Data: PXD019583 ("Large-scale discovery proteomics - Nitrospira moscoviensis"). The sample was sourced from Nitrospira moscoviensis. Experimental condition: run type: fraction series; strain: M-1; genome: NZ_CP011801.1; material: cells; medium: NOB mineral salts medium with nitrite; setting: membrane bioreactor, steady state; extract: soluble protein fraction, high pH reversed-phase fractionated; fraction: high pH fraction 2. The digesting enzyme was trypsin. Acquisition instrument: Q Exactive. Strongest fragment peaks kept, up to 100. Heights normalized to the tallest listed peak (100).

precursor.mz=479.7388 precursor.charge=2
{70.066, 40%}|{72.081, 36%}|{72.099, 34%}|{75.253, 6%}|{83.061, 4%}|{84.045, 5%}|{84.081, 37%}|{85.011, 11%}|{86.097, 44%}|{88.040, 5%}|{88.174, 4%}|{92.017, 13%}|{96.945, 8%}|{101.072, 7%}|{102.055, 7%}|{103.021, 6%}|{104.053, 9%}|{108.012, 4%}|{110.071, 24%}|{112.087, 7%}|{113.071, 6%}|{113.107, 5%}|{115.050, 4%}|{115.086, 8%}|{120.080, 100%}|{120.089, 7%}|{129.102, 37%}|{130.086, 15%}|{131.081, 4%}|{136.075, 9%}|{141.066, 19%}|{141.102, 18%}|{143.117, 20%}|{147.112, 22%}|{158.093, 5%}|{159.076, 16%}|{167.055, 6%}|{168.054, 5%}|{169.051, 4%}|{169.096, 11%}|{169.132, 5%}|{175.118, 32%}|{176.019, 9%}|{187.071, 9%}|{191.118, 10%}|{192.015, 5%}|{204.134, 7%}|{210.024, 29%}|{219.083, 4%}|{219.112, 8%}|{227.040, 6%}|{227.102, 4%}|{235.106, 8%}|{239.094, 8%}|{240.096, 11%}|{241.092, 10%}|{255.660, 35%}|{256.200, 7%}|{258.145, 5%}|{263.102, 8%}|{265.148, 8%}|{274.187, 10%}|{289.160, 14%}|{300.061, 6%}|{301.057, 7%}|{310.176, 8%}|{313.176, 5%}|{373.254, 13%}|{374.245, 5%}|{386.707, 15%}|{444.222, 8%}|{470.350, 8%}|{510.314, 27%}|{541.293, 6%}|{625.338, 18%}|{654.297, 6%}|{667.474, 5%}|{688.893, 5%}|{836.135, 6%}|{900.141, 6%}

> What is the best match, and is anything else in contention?
ADFDHVVR
Chance of being right: 99%

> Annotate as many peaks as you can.
Imm-V 72.081
Imm-D 88.040
Imm-H 110.071
Imm-R-NH3 112.087
Imm-F 120.080
y1-NH3 158.093
a2 159.076
y1 175.118
b2 187.071
y4^2 255.660
y2 274.187
y5^2 313.176
y3 373.254
y6^2 386.707
y7^2 444.222
y4 510.314
y5 625.338

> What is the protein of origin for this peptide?
Putative ATP-dependent DNA helicase Lhr (NITMOv2_1042, A0A0K2G950), residues 454 to 461.

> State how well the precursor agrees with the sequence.
The error is -3.9 ppm, given a calculated m/z of 479.7407.

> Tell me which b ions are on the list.
b2.

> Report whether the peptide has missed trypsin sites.
No, none.